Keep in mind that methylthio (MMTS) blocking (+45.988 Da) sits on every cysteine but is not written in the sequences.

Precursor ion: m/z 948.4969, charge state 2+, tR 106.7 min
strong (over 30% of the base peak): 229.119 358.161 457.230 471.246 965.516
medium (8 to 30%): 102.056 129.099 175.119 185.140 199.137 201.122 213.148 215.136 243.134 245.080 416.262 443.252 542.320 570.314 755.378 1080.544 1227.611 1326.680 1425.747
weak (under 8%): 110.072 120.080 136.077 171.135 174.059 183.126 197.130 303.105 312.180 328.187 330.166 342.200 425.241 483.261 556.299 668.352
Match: LDEIVVFDPLSHDQLR
Certainty: 99%
Mass error: +0.2 ppm
Intensity explained: 80%
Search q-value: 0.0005
Assignments: 965.516 is y8+; 358.161 is b3+; 229.119 is b2+; 471.246 is b4+; 457.230 is int. DEIV; 1227.611 is y10+; 1326.680 is y11+; 416.262 is y3+; 1080.544 is y9+; 570.314 is b5+; 443.252 is a4+; 175.119 is y1+; 201.122 is a2+; 243.134 is int. EI; 755.378 is y6+; 1425.747 is y12+; 102.056 is Imm-E; 542.320 is a5+; 120.080 is Imm-F; 483.261 is y8++; 330.166 is a3+; 668.352 is y5+; 110.072 is Imm-H; 342.200 is int. EIV

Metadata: Taxonomy: Solanum tuberosum. Sample details: material: tuber tissue. Digestion enzyme: trypsin. Acquisition instrument: Q Exactive.